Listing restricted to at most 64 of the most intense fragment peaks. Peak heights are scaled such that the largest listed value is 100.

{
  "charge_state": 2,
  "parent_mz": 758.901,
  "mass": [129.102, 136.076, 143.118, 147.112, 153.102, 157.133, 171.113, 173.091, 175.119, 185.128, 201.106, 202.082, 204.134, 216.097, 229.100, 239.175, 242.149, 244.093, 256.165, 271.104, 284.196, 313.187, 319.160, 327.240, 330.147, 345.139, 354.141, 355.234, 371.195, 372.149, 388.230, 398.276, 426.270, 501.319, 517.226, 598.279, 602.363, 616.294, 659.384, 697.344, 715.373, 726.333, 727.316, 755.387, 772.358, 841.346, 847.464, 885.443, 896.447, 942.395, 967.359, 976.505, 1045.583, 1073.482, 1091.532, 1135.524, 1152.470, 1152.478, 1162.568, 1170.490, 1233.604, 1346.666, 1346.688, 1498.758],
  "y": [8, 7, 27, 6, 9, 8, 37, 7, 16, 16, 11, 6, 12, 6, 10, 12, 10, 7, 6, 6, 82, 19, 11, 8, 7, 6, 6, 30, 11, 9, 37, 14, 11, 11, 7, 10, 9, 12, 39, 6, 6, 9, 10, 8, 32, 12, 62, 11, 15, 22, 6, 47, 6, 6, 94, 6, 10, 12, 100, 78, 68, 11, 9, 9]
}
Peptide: GILAADESTGTIGK(fo)R
Reliability: 90%
Molecular formula: C63H109N19O24 | Theoretical neutral mass: 1515.7893 Da | Bond coverage: 11 of 14 | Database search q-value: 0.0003 | Neutral mass: 1515.787 Da | Residues whose order the peaks leave open: G1-I2, S8-T9, G13-K14
Peaks accounted for:
143.118: a2+
153.102: b2-H2O+
157.133: internal-LA-CO
171.113: b2+
175.119: y1+
185.128: internal-LA
256.165: internal-LAA
284.196: b3+
327.240: a4+
355.234: b4+
371.195: internal-LAAD
388.230: y3+
398.276: a5+
426.270: b5+
501.319: y4+
602.363: y5+
659.384: y6+
847.464: y8+
976.505: y9+
1091.532: y10+
1162.568: y11+
1233.604: y12+
1346.688: y13+

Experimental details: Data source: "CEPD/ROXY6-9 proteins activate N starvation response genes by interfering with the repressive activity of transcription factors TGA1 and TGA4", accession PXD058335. The sample was prepared from Arabidopsis thaliana. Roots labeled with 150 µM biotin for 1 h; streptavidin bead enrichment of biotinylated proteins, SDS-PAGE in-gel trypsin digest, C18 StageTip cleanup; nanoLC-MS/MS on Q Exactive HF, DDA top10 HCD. Sample conditions: strain: Col-0; material: root; treatment: biotin 150 µM, 1 h; extract: streptavidin pull-down of biotinylated proteins. The sample was digested using trypsin. MS/MS acquired on Q Exactive HF. Where isotope peaks gave a fragment's charge, it was converted to its singly charged m/z.